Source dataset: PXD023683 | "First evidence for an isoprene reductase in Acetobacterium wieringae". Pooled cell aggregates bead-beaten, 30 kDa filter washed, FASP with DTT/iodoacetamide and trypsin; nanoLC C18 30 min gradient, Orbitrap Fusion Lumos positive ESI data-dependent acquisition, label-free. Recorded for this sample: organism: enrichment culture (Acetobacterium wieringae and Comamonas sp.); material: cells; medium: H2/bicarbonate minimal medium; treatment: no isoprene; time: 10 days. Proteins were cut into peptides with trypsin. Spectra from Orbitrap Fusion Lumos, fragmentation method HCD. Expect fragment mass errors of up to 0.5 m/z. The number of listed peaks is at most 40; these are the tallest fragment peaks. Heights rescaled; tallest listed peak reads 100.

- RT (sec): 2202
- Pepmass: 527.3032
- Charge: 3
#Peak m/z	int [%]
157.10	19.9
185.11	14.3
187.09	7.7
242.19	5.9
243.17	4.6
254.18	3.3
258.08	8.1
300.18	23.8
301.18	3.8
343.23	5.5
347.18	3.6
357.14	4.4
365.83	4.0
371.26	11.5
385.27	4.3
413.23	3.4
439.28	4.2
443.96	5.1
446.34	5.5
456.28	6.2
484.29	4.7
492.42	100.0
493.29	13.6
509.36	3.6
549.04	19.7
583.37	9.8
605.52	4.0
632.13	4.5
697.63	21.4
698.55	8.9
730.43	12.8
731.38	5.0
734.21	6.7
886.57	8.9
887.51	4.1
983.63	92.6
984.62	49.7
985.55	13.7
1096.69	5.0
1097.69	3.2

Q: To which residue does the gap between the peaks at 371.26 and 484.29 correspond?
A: The gap comes to 113.03. The residue that fits is leucine or isoleucine (L/I), residue mass 113.08.

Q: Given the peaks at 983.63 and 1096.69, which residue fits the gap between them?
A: Spacing 113.06 -> leucine or isoleucine (L/I), residue mass 113.08.

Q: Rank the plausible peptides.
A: IAGELLPGVFHVTAR, probability 99%

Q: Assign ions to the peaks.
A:
y3: 347.18
y4: 446.34
y5: 583.37
y6: 730.43
y6^2+: 365.83
y8: 886.57
y8^2+: 443.96
y9: 983.63
y9^2+: 492.42
y10: 1096.69
y10^2+: 549.04
y11^2+: 605.52
y14^2+: 734.21
b2: 185.11
b3: 242.19
b4: 371.26
b5: 484.29
a4: 343.23
a2 or y1-H2O: 157.10
y6 iso1: 731.38
y8 iso1: 887.51
y9 iso1: 984.62
y10 iso1: 1097.69

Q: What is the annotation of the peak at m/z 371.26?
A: m/z 371.26 is identified as b4, representing the first 4 residues (IAGE), charge 1+.

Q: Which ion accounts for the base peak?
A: m/z 492.42 is due to y9^2+, that is, the last 9 residues (PGVFHVTAR), charge 2+.

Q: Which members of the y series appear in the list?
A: y3, y4, y5, y6, y8, y9, y10, y11 and y14.

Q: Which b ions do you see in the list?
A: b2, b3, b4 and b5.